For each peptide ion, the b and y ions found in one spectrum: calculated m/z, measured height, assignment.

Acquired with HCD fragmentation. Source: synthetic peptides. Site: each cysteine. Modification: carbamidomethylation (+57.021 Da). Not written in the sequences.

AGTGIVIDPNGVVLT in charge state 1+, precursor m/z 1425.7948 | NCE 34
230.114/0.11 <b(3)> | 233.150/0.05 <y(2)> | 287.135/0.47 <b(4)> | 400.219/1.00 <b(5)> | 499.287/0.84 <b(6)> | 612.372/0.19 <b(7)>
699.404/0.76 <y(7)> | 727.398/0.28 <b(8)> | 995.516/0.05 <b(11)> | 1094.584/0.14 <b(12)> | 1193.652/0.04 <b(13)>

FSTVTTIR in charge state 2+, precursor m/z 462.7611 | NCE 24
175.119/0.06 <y(1)> | 235.108/0.53 <b(2)> | 288.203/0.04 <y(2)> | 336.155/0.08 <b(3)> | 345.711/0.08 <y(6)(2+)> | 389.227/0.04 <y(7)(2+)>
389.251/0.16 <y(3)> | 435.224/0.02 <b(4)> | 490.298/1.00 <y(4)> | 589.367/0.47 <y(5)> | 690.414/0.96 <y(6)> | 777.446/0.43 <y(7)>

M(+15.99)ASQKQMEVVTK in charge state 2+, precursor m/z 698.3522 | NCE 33
147.113/0.42 <y(1)> | 219.080/0.42 <b(2)> | 248.160/1.00 <y(2)> | 306.112/0.06 <b(3)> | 345.666/0.03 <b(6)(2+)> | 347.229/0.41 <y(3)>
434.170/0.09 <b(4)> | 446.297/0.19 <y(4)> | 475.707/0.25 <b(8)(2+)> | 481.771/0.04 <y(8)(2+)> | 525.241/0.14 <b(9)(2+)> | 545.800/0.04 <y(9)(2+)>
562.265/0.05 <b(5)> | 574.776/0.03 <b(10)(2+)> | 575.340/0.11 <y(5)> | 589.316/0.29 <y(10)(2+)> | 624.834/0.08 <y(11)(2+)> | 690.324/0.17 <b(6)>
706.380/0.21 <y(6)> | 821.364/0.07 <b(7)> | 834.439/0.33 <y(7)> | 950.407/0.30 <b(8)> | 962.534/0.28 <y(8)> | 1049.475/0.32 <b(9)>
1090.593/0.10 <y(9)> | 1148.544/0.13 <b(10)> | 1177.625/0.19 <y(10)> | 1248.662/0.05 <y(11)>

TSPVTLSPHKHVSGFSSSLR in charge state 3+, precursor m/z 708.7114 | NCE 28
175.119/0.03 <y(1)> | 189.087/0.17 <b(2)> | 385.208/0.03 <b(4)> | 538.778/0.11 <y(10)(2+)> | 593.322/0.09 <b(11)(2+)> | 642.857/0.11 <b(12)(2+)>
671.355/0.11 <y(12)(2+)> | 686.372/0.09 <b(7)> | 696.367/0.03 <y(6)> | 719.881/0.37 <y(13)(2+)> | 753.389/0.14 <y(7)> | 763.397/0.40 <y(14)(2+)>
819.939/0.26 <y(15)(2+)> | 840.421/0.46 <y(8)> | 870.463/1.00 <y(16)(2+)> | 919.997/0.29 <y(17)(2+)> | 920.484/0.26 <b(9)> | 939.489/0.11 <y(9)>
968.524/0.71 <y(18)(2+)> | 1076.548/0.11 <y(10)>

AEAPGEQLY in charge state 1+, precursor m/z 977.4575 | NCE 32
182.081/0.29 <y(1)> | 201.087/0.25 <b(2)> | 272.124/0.15 <b(3)> | 295.165/0.09 <y(2)> | 369.177/0.02 <b(4)> | 423.224/0.11 <y(3)>
426.198/0.05 <b(5)> | 552.266/0.01 <y(4)> | 555.241/0.13 <b(6)> | 683.299/0.15 <b(7)> | 706.341/1.00 <y(6)> | 777.378/0.17 <y(7)>
796.384/0.08 <b(8)>